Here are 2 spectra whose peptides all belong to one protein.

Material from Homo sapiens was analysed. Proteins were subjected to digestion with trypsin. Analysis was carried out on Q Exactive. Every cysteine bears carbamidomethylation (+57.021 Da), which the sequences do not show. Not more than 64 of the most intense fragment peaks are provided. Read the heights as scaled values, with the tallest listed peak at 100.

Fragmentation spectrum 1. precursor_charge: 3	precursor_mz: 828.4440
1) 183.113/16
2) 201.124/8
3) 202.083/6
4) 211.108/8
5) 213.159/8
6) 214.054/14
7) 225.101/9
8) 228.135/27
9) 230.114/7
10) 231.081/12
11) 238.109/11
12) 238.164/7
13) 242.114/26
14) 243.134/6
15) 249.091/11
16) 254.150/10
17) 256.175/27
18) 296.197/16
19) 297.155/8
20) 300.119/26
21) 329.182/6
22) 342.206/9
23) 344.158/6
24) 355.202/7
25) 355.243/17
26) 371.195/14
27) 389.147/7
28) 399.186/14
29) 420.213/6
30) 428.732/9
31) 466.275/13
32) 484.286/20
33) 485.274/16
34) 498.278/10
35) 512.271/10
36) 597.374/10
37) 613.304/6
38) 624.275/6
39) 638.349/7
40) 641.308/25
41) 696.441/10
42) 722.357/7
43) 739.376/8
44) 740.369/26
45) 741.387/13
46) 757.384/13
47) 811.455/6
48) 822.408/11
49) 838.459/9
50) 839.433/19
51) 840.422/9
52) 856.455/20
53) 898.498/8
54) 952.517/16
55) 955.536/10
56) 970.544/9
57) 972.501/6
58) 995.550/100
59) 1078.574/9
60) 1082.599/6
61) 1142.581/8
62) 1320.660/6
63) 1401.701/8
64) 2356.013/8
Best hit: LNSNTQVVLLSATM(ox)PSDVLEVTK(+8) [99%]
What each peak is:
ion	m/z
internal LS-18	183.113
internal LS	201.124
internal NS	202.083
b2-17	211.108
internal VL	213.159
b2	228.135
internal TQ	230.114
internal TM(ox)-18	231.081
y2-18	238.164
internal LE	243.134
internal TM(ox)	249.091
y2	256.175
b3-18	297.155
internal PSD	300.119
internal TQV	329.182
internal NTQ	344.158
y3	355.243
internal PSDV	399.186
y4-18	466.275
y4	484.286
y9(2+)	498.278
internal PSDVL	512.271
y5	597.374
y6	696.441
b7-18	739.376
b7	757.384
b8-17	839.433
b8	856.455
y8	898.498
b9-17	952.517
y9	995.550
y10	1142.581
y13	1401.701

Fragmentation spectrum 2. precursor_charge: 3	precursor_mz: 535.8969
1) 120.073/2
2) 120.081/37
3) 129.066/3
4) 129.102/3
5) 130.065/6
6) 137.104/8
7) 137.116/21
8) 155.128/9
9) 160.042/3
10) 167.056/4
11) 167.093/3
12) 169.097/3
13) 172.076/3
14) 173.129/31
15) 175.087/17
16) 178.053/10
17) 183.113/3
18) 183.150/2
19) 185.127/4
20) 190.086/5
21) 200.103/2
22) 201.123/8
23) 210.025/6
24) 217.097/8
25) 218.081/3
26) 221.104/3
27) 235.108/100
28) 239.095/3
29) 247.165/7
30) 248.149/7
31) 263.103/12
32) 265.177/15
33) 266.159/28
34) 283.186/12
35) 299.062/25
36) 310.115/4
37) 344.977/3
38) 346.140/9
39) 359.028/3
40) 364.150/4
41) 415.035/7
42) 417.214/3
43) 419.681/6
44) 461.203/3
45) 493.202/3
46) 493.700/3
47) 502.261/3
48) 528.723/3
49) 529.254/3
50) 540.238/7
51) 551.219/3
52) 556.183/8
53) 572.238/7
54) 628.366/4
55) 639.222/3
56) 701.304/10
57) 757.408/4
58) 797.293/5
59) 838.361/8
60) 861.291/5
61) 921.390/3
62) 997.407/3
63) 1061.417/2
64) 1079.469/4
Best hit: DFTVSAM(ox)HGDMDQK(+8) [99%]
What each peak is:
ion	m/z
imm F	120.081
y1-18	137.116
y1	155.128
internal TV-28	173.129
internal TV-18	183.113
internal TV	201.123
a2	235.108
b2	263.103
y2-18	265.177
y2-17	266.159
y2	283.186
internal HGD	310.115
b3-18	346.140
b3	364.150
y7(2+)	419.681
y8-64(2+)	461.203
y8(2+)	493.202
y8(2+) isotope	493.700
y9(2+)	528.723
y4	529.254
y10-64(2+)	540.238
y10(2+)	572.238
y6	701.304
y7	838.361
y10-64	1079.469

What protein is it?
Eukaryotic initiation factor 4A-I (EIF4A1, P60842).

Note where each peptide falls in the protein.
LNSNTQVVLLSATMPSDVLEVTK (203-225), DFTVSAMHGDMDQK (296-309).

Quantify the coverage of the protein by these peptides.
covered=37; length=406 residues; coverage=9%